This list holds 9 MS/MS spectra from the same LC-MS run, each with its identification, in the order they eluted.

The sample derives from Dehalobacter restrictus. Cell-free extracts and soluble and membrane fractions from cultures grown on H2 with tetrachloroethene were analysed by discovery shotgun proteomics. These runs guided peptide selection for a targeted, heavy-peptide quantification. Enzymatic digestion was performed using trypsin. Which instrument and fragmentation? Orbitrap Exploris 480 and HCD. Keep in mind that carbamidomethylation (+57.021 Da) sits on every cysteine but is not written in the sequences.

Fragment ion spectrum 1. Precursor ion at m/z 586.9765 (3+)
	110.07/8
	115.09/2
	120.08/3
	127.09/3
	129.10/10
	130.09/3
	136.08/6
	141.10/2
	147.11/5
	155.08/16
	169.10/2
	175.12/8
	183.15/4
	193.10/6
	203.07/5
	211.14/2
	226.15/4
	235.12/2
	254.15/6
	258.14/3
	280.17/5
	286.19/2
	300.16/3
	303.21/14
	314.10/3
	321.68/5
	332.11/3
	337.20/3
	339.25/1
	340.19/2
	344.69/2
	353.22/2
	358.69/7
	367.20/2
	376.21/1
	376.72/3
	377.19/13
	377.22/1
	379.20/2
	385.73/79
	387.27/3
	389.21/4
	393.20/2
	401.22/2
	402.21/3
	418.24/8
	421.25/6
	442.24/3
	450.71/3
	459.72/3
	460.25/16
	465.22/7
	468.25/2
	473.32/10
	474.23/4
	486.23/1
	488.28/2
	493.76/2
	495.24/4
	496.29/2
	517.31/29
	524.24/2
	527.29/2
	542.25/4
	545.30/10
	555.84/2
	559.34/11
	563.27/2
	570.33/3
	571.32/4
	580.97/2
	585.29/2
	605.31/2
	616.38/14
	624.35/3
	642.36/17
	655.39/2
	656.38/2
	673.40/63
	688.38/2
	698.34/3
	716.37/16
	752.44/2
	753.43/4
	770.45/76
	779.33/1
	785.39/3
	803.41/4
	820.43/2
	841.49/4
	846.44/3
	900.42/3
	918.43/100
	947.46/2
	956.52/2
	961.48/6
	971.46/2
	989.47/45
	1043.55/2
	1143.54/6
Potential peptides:
* GYRPIESDAPGVVDRK	0.99
Calculated mass: 1757.9060 Da
From protein: ATP synthase subunit alpha (atpA, A0A857DK31)
Protein positions: 125-140
Residues the ladder does not order: G1-R3, P4-E6
Identified fragments:
  127.09 int(PG-CO)
  129.10 y1-H2O
  130.09 y1-NH3
  136.08 Y immonium
  141.10 int(AP-CO)
  147.11 y1
  155.08 int(PG)
  169.10 int(AP)
  183.15 int(PI-CO)
  193.10 a2
  203.07 int(SD)
  211.14 int(PI)
  254.15 int(PGV)
  286.19 y2-NH3
  303.21 y2
  314.10 int(ESD-H2O)
  332.11 int(ESD)
  337.20 y6^2
  340.19 int(PIE)
  353.22 int(PGVV)
  358.69 b6^2
  376.72 y7-H2O^2
  377.19 b3
  385.73 y7^2
  393.20 b7-H2O^2
  401.22 y3-NH3
  402.21 b7^2
  418.24 y3
  421.25 y8^2
  450.71 b8-H2O^2
  459.72 b8^2
  468.25 int(PGVVD)
  486.23 b9-H2O^2
  495.24 b9^2
  496.29 int(RPIE)
  517.31 y4
  542.25 int(PIESD)
  563.27 b11-H2O^2
  580.97 prec-H2O^3
  616.38 y5
  624.35 int(PGVVDR)
  655.39 y6-H2O
  673.40 y6
  688.38 a6
  716.37 b6
  752.44 y7-H2O
  753.43 y7-NH3
  770.45 y7
  785.39 b7-H2O
  803.41 b7
  841.49 y8
  900.42 b8-H2O
  918.43 b8
  956.52 y9
  961.48 a9
  971.46 b9-H2O
  989.47 b9
  1043.55 y10
  1143.54 b11

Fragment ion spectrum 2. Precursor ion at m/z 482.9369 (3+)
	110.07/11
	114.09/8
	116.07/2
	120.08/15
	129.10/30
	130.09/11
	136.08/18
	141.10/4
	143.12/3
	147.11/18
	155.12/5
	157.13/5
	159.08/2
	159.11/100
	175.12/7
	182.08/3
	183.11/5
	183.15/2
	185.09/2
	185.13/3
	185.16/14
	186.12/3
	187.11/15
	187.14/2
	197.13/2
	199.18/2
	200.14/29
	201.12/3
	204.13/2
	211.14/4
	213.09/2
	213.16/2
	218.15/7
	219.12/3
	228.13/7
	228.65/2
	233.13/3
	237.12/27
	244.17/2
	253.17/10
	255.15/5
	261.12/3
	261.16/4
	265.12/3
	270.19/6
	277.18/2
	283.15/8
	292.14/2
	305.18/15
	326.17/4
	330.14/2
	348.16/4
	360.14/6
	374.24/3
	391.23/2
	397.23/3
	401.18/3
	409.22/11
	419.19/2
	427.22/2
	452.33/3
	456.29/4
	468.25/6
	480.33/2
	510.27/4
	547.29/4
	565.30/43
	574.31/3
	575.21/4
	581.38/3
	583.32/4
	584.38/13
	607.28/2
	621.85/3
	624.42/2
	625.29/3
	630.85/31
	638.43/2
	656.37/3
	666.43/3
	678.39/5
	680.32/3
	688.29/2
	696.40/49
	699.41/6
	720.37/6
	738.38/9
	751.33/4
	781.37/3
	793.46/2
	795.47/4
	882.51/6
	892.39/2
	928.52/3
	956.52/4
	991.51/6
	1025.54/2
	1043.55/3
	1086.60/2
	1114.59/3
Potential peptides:
* SVIRPLTDPYSAK	0.99
Calculated mass: 1445.7878 Da
From protein: Dihydroxy-acid dehydratase (ilvD, A0A857DJ01)
Protein positions: 359-371
Residues the ladder does not order: S1-V2
Identified fragments:
  129.10 y1-H2O
  130.09 y1-NH3
  136.08 Y immonium
  147.11 y1
  159.08 int(SA)
  159.11 a2
  183.15 int(PL-CO)
  185.09 int(DP-CO)
  185.16 int(VI-CO)
  187.11 b2
  200.14 y2-H2O
  201.12 y2-NH3
  211.14 int(PL)
  213.09 int(DP)
  213.16 int(VI)
  218.15 y2
  228.65 b4^2
  233.13 int(PY-CO)
  261.12 int(PY)
  270.19 int(IR)
  277.18 b5^2
  283.15 y5^2
  305.18 y3
  330.14 int(PYS-H2O)
  348.16 int(PYS)
  419.19 int(PYSA)
  427.22 int(PLTD)
  456.29 b4
  468.25 y4
  480.33 int(IRPL)
  547.29 y5-H2O
  565.30 y5
  574.31 y10^2
  621.85 y11-H2O^2
  630.85 y11^2
  638.43 a6
  666.43 b6
  680.32 y6
  781.37 y7
  882.51 b8
  991.51 y9

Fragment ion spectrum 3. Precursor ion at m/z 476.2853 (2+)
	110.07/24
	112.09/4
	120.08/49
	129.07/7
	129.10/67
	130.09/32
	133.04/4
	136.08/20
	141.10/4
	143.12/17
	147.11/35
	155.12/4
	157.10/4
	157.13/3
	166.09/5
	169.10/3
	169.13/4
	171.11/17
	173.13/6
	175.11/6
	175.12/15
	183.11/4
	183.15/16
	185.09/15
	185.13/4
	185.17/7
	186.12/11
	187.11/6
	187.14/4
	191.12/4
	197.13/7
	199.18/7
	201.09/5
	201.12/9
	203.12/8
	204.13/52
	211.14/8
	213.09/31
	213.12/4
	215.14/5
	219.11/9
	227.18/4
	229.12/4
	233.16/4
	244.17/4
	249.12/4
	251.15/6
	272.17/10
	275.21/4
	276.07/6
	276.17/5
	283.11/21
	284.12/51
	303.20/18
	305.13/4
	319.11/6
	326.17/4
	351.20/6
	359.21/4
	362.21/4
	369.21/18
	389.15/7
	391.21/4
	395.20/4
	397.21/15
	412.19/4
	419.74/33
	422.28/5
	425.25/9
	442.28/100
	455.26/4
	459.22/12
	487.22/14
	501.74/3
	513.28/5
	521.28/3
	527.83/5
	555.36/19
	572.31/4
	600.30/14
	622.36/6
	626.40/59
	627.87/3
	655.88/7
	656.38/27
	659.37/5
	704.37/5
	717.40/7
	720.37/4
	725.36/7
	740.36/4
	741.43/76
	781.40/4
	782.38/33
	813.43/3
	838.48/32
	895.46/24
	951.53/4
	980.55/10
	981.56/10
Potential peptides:
* IPDAIPVRA	0.99
Calculated mass: 950.5549 Da
From protein: AMMECR1 domain-containing protein (Q6EXA5)
Protein positions: 101-109
Residues the ladder does not order: P6-A9
Identified fragments:
  112.09 R-NH3 immonium
  183.15 a2
  211.14 b2
  284.12 int(PDA)
  326.17 b3
  369.21 a4
  397.21 b4
  419.74 y8^2
  425.25 y4-NH3
  442.28 y4
  555.36 y5
  626.40 y6
  741.43 y7
  838.48 y8

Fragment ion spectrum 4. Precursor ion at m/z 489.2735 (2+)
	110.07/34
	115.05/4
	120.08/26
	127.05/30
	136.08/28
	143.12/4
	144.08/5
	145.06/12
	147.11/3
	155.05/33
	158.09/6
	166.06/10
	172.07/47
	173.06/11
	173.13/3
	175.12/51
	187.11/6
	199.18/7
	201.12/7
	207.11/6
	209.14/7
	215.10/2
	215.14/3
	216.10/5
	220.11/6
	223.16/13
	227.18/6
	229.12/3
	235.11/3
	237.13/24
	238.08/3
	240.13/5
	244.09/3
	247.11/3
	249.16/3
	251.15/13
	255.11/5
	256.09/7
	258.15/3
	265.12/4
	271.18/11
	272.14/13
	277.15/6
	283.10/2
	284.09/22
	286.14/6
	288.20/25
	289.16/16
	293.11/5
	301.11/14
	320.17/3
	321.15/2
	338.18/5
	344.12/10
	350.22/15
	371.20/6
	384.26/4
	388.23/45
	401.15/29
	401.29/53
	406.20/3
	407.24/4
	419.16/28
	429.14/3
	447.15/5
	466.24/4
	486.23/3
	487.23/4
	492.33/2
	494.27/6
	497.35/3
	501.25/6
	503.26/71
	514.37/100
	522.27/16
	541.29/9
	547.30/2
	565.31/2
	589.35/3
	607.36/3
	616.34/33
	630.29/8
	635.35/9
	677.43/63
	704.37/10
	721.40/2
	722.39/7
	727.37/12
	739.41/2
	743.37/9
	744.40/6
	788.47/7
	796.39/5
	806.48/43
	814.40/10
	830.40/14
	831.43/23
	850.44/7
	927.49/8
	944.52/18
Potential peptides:
* GNEYLILR	0.99
Calculated mass: 976.5342 Da
From protein: Co-chaperonin GroES (groES, A0A857DJ27)
Protein positions: 78-85
Residues the ladder does not order: G1-N2
Identified fragments:
  136.08 Y immonium
  144.08 a2
  155.05 b2-NH3
  158.09 y1-NH3
  172.07 b2
  175.12 y1
  271.18 y2-NH3
  283.10 b3-H2O
  284.09 b3-NH3
  288.20 y2
  301.11 b3
  384.26 y3-NH3
  401.29 y3
  406.20 int(EYL)
  447.15 b4-NH3
  497.35 y4-NH3
  514.37 y4
  677.43 y5
  788.47 y6-H2O
  806.48 y6

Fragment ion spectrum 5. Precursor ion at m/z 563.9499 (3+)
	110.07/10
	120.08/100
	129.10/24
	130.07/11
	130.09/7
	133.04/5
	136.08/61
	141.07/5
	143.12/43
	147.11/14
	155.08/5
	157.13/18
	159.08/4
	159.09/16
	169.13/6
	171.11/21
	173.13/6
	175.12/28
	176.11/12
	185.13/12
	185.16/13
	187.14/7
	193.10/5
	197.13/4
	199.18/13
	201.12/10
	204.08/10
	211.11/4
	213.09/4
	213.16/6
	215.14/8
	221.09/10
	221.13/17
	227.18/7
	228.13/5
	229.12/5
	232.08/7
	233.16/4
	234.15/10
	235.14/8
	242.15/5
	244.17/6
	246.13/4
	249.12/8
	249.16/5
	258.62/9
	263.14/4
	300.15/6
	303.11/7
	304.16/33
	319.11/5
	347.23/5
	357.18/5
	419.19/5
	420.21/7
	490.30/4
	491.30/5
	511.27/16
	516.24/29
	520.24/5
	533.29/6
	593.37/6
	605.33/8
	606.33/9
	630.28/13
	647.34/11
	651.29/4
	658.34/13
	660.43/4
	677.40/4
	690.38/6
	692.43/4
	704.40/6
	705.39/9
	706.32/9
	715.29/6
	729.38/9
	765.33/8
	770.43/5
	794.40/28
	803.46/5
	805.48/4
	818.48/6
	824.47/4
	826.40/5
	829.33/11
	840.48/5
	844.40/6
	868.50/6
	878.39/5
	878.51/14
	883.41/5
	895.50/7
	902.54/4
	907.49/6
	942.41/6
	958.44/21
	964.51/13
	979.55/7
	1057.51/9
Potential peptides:
* GLADIYVNDAFGAAHR	0.99
Calculated mass: 1688.8271 Da
From protein: Phosphoglycerate kinase (pgk, A0A857DM69)
Protein positions: 137-152
Residues the ladder does not order: G1-L2, I5-Y6, G12-H15
Identified fragments:
  110.07 H immonium
  120.08 F immonium
  136.08 Y immonium
  143.12 a2
  171.11 b2
  175.12 y1
  242.15 b3
  300.15 int(LAD)
  357.18 b4
  511.27 y5
  658.34 y6
  729.38 y7
  844.40 y8
  958.44 y9
  1057.51 y10

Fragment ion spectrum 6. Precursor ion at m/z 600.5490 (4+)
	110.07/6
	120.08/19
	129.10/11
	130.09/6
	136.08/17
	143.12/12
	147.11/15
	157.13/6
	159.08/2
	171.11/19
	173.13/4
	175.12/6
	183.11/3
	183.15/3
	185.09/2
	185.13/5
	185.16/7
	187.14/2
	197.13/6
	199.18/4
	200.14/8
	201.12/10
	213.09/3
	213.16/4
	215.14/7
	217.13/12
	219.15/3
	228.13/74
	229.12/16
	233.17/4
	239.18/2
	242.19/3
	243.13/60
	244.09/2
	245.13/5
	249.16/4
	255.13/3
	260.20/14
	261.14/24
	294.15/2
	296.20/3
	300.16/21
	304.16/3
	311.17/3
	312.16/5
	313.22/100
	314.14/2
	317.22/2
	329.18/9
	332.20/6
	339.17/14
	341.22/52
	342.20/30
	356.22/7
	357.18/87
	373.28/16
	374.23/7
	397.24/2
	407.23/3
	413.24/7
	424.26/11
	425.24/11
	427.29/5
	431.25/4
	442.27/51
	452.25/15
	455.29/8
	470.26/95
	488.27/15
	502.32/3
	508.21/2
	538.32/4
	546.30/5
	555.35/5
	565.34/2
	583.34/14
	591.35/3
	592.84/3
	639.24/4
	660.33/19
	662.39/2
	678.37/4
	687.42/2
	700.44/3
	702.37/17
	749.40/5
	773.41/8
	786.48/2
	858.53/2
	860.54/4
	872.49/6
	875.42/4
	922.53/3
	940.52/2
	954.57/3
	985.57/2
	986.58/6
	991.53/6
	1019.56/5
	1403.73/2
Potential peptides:
* MASDAYLPFPDTVELAHSHGIK	0.90
Calculated mass: 2398.1627 Da
From protein: Bifunctional purine biosynthesis protein PurH (purH, A0A857DFQ9)
Protein positions: 458-479
Residues the ladder does not order: M1-Y6, L7-F9, P10-V13, E14-L15, H17-H19
Identified fragments:
  110.07 H immonium
  120.08 F immonium
  129.10 y1-H2O
  130.09 y1-NH3
  136.08 Y immonium
  147.11 y1
  242.19 y2-H2O
  260.20 y2
  317.22 y3
  639.24 b6
  678.37 y6
  702.37 y13^2
  749.40 y7
  991.53 y9
  1403.73 y13

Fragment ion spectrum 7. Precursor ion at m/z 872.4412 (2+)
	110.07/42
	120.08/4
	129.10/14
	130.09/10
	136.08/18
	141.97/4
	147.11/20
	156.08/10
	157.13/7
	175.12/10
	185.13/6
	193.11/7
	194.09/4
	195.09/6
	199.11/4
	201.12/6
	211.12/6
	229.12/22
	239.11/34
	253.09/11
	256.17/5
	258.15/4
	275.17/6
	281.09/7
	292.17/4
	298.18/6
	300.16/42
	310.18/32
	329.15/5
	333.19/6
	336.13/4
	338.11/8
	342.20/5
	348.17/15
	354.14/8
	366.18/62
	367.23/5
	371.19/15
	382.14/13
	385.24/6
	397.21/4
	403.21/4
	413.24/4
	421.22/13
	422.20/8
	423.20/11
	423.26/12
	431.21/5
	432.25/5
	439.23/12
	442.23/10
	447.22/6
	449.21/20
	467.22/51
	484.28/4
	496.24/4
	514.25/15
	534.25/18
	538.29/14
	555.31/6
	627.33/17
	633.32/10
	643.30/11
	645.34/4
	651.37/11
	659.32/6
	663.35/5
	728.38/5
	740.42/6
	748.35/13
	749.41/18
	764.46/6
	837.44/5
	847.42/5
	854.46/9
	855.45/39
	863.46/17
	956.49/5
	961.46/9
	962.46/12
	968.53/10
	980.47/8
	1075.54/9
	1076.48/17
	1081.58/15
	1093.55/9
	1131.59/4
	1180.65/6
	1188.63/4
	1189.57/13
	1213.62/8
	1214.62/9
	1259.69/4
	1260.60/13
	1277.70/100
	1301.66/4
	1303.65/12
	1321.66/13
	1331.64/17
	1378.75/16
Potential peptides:
* LDAIAALDNVDVSGDQK	0.99
Calculated mass: 1742.8687 Da
From protein: Chaperonin GroEL (groL, A0A857DKG4)
Protein positions: 418-434
Residues the ladder does not order: L1-D2, G14-D15
Identified fragments:
  129.10 y1-H2O
  130.09 y1-NH3
  147.11 y1
  201.12 a2
  229.12 b2
  256.17 int(AIA)
  258.15 y2-NH3
  275.17 y2
  300.16 b3
  329.15 int(DNV)
  371.19 int(DAIA)
  385.24 a4
  413.24 b4
  442.23 int(LDNV)
  447.22 y4
  484.28 b5
  534.25 y5
  555.31 b6
  633.32 y6
  748.35 y7
  847.42 y8
  961.46 y9
  1076.48 y10
  1093.55 b11-H2O
  1189.57 y11
  1260.60 y12
  1331.64 y13

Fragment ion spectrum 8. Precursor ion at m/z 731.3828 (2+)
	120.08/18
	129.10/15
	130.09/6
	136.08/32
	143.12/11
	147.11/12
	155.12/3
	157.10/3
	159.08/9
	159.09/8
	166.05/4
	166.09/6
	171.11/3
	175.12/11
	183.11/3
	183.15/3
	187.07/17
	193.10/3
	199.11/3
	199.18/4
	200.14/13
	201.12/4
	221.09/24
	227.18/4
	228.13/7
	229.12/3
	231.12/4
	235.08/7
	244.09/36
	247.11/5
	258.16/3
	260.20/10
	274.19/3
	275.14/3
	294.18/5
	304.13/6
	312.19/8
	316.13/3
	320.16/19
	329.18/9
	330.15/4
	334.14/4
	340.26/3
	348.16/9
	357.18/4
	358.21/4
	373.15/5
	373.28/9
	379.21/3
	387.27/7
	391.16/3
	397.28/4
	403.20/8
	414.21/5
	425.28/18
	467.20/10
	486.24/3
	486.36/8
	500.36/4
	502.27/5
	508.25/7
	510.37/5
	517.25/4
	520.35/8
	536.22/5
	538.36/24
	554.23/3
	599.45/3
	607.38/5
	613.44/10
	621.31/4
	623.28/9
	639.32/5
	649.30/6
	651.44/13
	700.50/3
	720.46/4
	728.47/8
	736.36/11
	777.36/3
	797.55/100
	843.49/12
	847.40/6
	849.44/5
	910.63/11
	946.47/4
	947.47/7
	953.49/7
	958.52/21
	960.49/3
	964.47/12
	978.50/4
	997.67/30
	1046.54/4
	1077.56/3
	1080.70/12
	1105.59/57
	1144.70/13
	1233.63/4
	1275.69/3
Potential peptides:
* DAGIFDDDLILVR	0.99
Calculated mass: 1460.7511 Da
From protein: LexA repressor (lexA, A0A857DJ77)
Protein positions: 130-142
Residues the ladder does not order: D1-A2
Identified fragments:
  120.08 F immonium
  159.08 a2
  175.12 y1
  187.07 b2
  244.09 b3
  274.19 y2
  329.18 a4
  340.26 int(LIL)
  357.18 b4
  387.27 y3
  486.24 b5-H2O
  500.36 y4
  613.44 y5
  728.47 y6
  843.49 y7
  958.52 y8
  1105.59 y9
  1275.69 y11

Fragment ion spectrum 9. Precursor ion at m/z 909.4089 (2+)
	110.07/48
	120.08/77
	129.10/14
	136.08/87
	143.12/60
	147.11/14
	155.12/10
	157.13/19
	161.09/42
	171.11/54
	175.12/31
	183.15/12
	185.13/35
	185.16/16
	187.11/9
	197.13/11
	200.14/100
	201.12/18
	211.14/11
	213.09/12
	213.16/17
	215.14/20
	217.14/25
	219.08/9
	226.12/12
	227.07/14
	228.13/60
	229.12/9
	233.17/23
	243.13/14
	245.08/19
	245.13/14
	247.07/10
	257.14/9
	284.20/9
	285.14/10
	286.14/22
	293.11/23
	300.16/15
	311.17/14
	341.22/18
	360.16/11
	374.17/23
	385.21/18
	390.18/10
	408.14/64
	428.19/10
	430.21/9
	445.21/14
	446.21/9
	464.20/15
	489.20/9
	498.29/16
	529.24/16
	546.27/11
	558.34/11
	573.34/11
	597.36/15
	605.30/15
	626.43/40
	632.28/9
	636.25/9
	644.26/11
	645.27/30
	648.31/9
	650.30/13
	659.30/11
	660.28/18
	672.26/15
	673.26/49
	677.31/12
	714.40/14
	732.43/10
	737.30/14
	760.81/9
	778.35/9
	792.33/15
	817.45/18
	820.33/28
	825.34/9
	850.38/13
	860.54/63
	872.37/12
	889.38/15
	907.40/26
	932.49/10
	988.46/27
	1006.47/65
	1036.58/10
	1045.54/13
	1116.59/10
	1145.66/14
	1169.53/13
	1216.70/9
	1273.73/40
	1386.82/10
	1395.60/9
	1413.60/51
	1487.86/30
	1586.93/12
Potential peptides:
* GVGFNAMTEVYEDMIAA	0.99
Calculated mass: 1816.8012 Da
From protein: Chaperonin GroEL (groL, A0A857DKG4)
Protein positions: 472-488
Residues the ladder does not order: G1-A6, E12-D13, M14-I15
Identified fragments:
  120.08 F immonium
  129.10 a2
  136.08 Y immonium
  161.09 y2
  360.16 int(DMI)
  390.18 int(GFNA)
  408.14 int(YED)
  464.20 int(FNAM)
  489.20 int(EDMI)
  529.24 b6-NH3
  546.27 b6
  659.30 b7-H2O
  660.28 b7-NH3
  677.31 b7
  778.35 b8
  889.38 b9-H2O
  907.40 b9
  988.46 b10-H2O
  1006.47 b10
  1169.53 b11
  1395.60 b13-H2O
  1413.60 b13